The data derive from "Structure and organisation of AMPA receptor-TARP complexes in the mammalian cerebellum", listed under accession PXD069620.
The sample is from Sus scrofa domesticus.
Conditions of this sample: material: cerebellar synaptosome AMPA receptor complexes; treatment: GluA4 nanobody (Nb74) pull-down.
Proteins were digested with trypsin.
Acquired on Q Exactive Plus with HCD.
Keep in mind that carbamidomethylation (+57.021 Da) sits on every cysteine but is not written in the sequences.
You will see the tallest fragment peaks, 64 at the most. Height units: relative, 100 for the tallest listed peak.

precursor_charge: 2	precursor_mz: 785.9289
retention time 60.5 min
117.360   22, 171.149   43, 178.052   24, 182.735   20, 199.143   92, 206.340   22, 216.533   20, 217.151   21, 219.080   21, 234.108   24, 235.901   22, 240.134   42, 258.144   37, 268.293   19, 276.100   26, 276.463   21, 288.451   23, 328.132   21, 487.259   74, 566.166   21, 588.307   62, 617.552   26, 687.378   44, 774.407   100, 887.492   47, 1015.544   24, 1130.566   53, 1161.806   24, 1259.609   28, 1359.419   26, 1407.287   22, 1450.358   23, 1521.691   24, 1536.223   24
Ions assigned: 487.259 [y5], 588.307 [y6], 687.378 [y7], 774.407 [y8], 887.492 [y9], 1015.544 [y11], 1130.566 [y12], 1259.609 [y13], 199.143 [b2], 171.149 [a2]
Hits:
- VVLEDGALSVTPGTGR	very strong
Modifications: none
Molecular formula: C67H115N19O24
Mass error: +4.5 ppm
Bonds covered: 9 of 15